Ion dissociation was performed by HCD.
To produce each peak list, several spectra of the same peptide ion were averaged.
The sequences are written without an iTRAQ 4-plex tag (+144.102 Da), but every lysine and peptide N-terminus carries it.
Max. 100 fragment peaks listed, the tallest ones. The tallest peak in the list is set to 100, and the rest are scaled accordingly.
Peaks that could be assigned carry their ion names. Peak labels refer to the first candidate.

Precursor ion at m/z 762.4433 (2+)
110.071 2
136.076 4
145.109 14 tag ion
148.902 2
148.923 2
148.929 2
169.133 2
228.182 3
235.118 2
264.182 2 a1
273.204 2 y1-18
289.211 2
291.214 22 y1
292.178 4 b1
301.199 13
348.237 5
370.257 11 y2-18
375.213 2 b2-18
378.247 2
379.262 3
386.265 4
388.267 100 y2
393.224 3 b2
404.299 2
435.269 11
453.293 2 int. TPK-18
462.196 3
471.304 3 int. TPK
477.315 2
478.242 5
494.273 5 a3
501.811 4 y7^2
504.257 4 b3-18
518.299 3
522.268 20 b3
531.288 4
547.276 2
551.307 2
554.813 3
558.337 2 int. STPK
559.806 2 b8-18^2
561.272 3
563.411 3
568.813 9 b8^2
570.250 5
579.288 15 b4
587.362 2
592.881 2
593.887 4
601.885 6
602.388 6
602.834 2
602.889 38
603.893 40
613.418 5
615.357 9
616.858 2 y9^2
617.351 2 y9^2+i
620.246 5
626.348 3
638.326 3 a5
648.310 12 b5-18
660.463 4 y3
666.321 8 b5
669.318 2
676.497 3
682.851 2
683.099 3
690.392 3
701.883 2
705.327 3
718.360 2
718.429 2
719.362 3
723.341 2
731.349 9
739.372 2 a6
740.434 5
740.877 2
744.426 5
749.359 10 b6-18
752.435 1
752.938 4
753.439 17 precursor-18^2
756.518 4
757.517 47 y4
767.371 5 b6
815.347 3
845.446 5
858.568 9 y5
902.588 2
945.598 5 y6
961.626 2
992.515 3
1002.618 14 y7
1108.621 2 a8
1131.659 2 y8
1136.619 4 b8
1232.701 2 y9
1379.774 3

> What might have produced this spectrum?
FTEGSTPKPK, 99%

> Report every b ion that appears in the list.
b1, b2, b3, b4, b5, b6 and b8.

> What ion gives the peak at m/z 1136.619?
m/z 1136.619 is due to b8, that is, the first 8 residues (FTEGSTPK), charge 1+.